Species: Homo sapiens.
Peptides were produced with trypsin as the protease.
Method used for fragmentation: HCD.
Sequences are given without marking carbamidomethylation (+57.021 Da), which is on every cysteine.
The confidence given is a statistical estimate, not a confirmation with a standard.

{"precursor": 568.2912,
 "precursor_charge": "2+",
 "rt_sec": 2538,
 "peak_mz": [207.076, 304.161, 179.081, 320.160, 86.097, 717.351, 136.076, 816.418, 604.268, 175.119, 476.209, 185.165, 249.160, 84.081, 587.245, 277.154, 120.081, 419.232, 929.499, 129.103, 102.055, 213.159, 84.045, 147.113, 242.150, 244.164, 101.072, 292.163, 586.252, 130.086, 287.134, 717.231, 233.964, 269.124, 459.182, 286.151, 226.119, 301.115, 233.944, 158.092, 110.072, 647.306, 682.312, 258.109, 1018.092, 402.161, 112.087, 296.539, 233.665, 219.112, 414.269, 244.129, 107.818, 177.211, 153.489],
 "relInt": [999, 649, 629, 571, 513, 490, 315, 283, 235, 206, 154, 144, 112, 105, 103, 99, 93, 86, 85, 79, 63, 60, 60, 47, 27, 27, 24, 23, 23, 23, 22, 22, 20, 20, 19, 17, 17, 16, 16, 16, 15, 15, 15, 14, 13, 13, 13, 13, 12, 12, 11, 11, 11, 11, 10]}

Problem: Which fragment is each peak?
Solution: immonium E-H2O at 84.045, immonium L/I at 86.097, immonium Q at 101.072, immonium E at 102.055, immonium R-NH3 at 112.087, immonium Y at 136.076, y1-NH3 at 158.092, y1 at 175.119, a1 at 179.081, int. LV-CO at 185.165, b1 at 207.076, int. LV at 213.159, int. IQ at 242.150, y2-H2O at 286.151, y2-NH3 at 287.134, a2 at 292.163, int. QGD at 301.115, y2 at 304.161, b2 at 320.160, y3-NH3 at 402.161, b3 at 419.232, y4-NH3 at 459.182, y4 at 476.209, y5-H2O at 586.252, y5-NH3 at 587.245, y5 at 604.268, y6 at 717.351, y7 at 816.418, y8 at 929.499

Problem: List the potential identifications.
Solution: [+43.0058]-YLVIQGDER [99%]

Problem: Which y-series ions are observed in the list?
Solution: y1, y2, y4, y5, y6, y7 and y8.

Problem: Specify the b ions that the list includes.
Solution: b1, b2 and b3.